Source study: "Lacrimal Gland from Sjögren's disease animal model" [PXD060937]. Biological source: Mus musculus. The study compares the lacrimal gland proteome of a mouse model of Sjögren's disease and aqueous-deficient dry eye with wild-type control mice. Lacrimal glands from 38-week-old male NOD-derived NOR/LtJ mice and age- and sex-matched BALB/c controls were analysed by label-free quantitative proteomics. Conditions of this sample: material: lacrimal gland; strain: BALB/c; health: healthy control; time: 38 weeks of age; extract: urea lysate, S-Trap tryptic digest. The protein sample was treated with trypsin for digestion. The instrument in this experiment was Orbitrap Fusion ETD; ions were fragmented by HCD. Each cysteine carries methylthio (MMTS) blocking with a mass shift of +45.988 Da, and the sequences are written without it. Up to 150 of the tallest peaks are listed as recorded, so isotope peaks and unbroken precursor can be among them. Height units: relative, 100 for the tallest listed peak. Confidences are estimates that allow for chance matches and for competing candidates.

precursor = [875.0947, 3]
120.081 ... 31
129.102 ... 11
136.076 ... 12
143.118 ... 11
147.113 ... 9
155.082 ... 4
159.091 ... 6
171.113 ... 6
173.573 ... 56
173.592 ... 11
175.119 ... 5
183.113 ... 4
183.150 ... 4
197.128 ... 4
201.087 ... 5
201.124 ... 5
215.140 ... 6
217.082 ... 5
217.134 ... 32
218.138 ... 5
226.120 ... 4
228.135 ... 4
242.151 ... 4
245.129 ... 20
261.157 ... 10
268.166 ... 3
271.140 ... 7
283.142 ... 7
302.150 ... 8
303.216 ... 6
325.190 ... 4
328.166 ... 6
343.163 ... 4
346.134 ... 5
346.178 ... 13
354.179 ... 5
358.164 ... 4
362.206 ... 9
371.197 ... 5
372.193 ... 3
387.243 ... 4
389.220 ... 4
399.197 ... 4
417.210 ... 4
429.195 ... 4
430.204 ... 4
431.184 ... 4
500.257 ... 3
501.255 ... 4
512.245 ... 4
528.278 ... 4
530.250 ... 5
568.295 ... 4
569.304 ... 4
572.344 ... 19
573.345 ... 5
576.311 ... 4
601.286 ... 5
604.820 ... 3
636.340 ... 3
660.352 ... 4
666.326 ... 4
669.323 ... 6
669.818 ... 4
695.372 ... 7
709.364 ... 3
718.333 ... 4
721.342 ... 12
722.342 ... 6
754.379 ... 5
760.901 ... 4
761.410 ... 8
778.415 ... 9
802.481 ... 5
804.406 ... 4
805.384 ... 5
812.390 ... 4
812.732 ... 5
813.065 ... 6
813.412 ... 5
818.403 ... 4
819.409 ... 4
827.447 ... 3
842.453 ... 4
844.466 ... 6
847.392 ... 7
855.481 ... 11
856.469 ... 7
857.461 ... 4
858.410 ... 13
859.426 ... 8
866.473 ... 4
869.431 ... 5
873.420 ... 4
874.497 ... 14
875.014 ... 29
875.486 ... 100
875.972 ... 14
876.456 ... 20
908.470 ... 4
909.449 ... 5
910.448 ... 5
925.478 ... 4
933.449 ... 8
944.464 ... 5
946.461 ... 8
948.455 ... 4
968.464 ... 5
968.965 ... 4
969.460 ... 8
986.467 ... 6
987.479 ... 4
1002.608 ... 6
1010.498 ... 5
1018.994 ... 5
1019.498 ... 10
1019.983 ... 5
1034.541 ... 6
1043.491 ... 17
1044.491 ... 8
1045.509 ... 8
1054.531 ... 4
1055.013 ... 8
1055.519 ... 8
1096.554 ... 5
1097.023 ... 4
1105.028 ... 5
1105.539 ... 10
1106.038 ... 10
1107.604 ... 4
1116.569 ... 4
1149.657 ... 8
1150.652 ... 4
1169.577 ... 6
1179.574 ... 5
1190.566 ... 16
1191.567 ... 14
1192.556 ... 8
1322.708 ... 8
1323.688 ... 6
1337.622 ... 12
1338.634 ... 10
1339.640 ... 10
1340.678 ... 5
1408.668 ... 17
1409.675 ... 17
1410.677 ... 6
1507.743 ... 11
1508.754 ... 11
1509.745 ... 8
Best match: GLPFTATAEEVVAFFGQHCPITGGK
ID confidence: 99%
Mods: only the fixed ones; Calculated monoisotopic mass: 2622.2611 Da; Error: +0.5 ppm; Bonds covered: 17 of 24; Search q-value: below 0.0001; Protein match: Epithelial splicing regulatory protein 1 (Esrp1, Q3US41); Order taken from the database: G1-L2, T5-A6, A8-V11, P20-I21
Peak labels: 147.113 -> y1, 261.157 -> y3, 362.206 -> y4, 572.344 -> y6, 721.342 -> y7, 858.410 -> y8, 986.467 -> y9, 1043.491 -> y10, 1190.566 -> y11, 1337.622 -> y12, 669.323 -> y12(2+), 1408.668 -> y13, 1507.743 -> y14, 754.379 -> y14(2+), 968.464 -> y18(2+), 1018.994 -> y19(2+), 1105.028 -> y21(2+), 818.403 -> y23(3+), 171.113 -> b2, 268.166 -> b3, 1116.569 -> b11, 129.102 -> y1-H2O, 859.426 -> y16-H2O(2+), 1045.509 -> y20-H2O(2+), 1169.577 -> y22-H2O(2+), 569.304 -> b6-H2O, 143.118 -> a2, 869.431 -> precursor-NH3(3+), 328.166 -> internal PFT-H2O, 346.178 -> internal PFT, 358.164 -> internal EEV, 431.184 -> internal TAEE, 120.081 -> imm(F), 573.345 -> y6 isotope, 722.342 -> y7 isotope, 968.965 -> y18(2+) isotope, 969.460 -> y18(2+) 2nd isotope, 1019.498 -> y19(2+) isotope, 1044.491 -> y10 isotope, 1105.539 -> y21(2+) isotope, 1106.038 -> y21(2+) 2nd isotope, 1191.567 -> y11 isotope, 1338.634 -> y12 isotope, 1339.640 -> y12 2nd isotope, 1409.675 -> y13 isotope, 1410.677 -> y13 2nd isotope, 1508.754 -> y14 isotope, 1509.745 -> y14 2nd isotope